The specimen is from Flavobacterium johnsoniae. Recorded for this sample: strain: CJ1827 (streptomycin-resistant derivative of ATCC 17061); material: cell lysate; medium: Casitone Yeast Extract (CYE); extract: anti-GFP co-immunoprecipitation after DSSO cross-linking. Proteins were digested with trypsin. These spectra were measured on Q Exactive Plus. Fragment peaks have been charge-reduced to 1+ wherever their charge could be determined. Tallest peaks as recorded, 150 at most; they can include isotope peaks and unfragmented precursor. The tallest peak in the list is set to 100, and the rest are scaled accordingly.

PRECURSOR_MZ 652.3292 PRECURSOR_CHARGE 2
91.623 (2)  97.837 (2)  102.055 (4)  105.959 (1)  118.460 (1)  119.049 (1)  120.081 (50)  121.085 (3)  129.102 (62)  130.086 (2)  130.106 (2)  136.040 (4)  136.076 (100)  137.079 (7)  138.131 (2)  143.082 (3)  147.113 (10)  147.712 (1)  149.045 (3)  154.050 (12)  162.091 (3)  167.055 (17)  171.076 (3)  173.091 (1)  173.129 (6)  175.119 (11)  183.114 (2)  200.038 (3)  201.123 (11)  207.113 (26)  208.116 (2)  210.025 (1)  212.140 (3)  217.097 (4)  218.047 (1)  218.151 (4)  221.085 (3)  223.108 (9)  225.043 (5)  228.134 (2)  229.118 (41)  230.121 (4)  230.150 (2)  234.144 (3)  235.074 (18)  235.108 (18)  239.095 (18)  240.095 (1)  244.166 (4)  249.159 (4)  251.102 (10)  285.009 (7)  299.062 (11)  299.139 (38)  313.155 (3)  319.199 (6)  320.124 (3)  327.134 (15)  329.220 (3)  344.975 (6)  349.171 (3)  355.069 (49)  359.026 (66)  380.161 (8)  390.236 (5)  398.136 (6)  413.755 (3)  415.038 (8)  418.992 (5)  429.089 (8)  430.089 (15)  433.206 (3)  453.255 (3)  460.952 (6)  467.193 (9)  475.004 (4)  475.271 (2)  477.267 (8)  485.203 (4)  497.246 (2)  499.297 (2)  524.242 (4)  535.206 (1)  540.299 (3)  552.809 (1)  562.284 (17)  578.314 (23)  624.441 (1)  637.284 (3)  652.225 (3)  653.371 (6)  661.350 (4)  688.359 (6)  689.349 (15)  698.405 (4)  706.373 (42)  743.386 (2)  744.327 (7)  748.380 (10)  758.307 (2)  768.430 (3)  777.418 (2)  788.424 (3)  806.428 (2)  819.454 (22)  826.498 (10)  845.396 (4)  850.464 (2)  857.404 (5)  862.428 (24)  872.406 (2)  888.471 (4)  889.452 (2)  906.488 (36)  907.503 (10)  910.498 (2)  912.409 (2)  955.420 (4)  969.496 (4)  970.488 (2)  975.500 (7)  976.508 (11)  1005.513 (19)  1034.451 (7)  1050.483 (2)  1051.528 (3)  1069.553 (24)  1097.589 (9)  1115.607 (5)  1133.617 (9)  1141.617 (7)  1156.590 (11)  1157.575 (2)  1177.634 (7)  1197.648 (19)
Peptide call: FSYSIQTSATAK
Chance of being right: 99%
Mods: none
Molecular formula: C58H90N14O20
Theoretical neutral mass: 1302.6456 Da
Precursor mass error: -1.3 ppm
Intensity explained: 41%
Backbone bonds with an ion: 11 of 11
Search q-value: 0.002
Neutral mass: 1302.644 Da
Annotated peaks: y1 +K 147.11 | y2 +A 218.15 | y3 +T 319.20 | y4 +A 390.24 | y5 +S 477.27 | y6 +T 578.31 | y7 +Q 706.37 | y8 +I 819.45 | y9 +S 906.49 | y10 +Y 1069.55 | y11 +S 1156.59 | b2 +FS 235.11 | b4 +YS 485.20 | y1-H2O 129.10 | y1-NH3 130.09 | y2-NH3 201.12 | y7-H2O 688.36 | y7-NH3 689.35 | y9-H2O 888.47 | b2-H2O 217.10 | b3-H2O 380.16 | b4-H2O 467.19 | a2 207.11 | imm F 120.08 | imm Y 136.08 | imm F M+1 121.09 | y1-H2O M+1 130.11 | imm Y M+1 137.08 | a2 M+1 208.12